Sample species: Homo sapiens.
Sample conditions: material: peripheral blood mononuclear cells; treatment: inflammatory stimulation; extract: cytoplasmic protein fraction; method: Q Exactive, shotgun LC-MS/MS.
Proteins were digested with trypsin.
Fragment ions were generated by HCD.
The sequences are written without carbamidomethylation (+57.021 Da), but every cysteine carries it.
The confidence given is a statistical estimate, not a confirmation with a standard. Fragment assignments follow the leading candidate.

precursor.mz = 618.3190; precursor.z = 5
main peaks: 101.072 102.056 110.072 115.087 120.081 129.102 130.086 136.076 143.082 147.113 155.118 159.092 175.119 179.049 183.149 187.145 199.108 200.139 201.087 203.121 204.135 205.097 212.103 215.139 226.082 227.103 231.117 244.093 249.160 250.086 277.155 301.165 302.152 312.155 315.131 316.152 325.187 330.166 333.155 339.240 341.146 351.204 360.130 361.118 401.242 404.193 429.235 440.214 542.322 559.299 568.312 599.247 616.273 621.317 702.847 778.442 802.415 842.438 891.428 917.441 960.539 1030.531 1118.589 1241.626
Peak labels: 147.113 = y1, 204.135 = y2, 351.204 = y3, 559.299 = y5, 802.415 = y7, 917.441 = y8, 1030.531 = y9, 1241.626 = y11, 621.317 = y11²⁺, 702.847 = y12²⁺, 231.117 = b2, 302.152 = b3, 616.273 = b6, 842.438 = b15²⁺, 129.102 = y1-H2O, 130.086 = y1-NH3, 599.247 = b6-NH3, 203.121 = a2, 315.131 = AEN internal, 325.187 = NIP internal, 339.240 = PLK internal, 341.146 = PEN internal, 440.214 = YLY internal, 568.312 = KYLY internal, 102.056 = Imm-E, 110.072 = Imm-H, 120.081 = Imm-F, 136.076 = Imm-Y
Peptide matches:
  VMAAENIPENPLKYLYPNIDKDHAFGK (prob. 90%)
Modified residues: none
Calculated mass: 3086.5535 Da
Precursor error: +1.6 ppm
Intensity explained: 49%
From protein: Signal transducer and activator of transcription 1-alpha/beta (STAT1, P42224)
Position in protein: 653-679
Measured neutral mass: 3086.559 Da